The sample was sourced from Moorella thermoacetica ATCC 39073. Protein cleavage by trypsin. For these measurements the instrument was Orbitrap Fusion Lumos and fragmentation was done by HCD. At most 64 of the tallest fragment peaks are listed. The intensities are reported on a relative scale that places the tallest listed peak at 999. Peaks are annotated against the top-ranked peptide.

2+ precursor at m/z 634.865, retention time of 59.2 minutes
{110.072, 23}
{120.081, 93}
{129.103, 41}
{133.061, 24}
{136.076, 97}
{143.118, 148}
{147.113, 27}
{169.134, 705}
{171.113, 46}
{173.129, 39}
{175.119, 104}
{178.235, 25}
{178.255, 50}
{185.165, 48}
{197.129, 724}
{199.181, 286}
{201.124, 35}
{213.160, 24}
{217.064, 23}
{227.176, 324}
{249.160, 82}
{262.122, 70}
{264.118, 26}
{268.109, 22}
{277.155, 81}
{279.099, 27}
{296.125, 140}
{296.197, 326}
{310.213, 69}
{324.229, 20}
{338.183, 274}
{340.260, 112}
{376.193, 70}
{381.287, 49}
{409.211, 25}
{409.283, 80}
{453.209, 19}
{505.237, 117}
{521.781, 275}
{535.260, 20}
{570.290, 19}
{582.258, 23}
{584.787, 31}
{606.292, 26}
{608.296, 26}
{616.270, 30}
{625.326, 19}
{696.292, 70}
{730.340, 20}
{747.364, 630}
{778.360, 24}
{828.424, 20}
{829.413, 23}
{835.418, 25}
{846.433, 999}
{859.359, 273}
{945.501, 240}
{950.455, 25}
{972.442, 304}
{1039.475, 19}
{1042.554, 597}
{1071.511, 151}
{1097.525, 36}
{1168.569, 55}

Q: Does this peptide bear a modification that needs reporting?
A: Modifications to report: none.

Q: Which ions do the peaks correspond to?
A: 175.119 y1, 376.193 y3, 505.237 y4, 747.364 y6, 846.433 y7, 945.501 y8, 1042.554 y9, 521.781 y9++, 227.176 b2, 324.229 b3, 616.270 y5-H2O, 730.340 y6-NH3, 828.424 y7-H2O, 829.413 y7-NH3, 199.181 a2, 169.134 PV-CO internal, 185.165 VI-CO internal, 197.129 PV internal, 213.160 VI internal, 296.197 PVV internal, 310.213 LPV internal, 409.283 LPVV internal

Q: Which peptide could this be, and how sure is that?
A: LLPVVIEESNR (99%)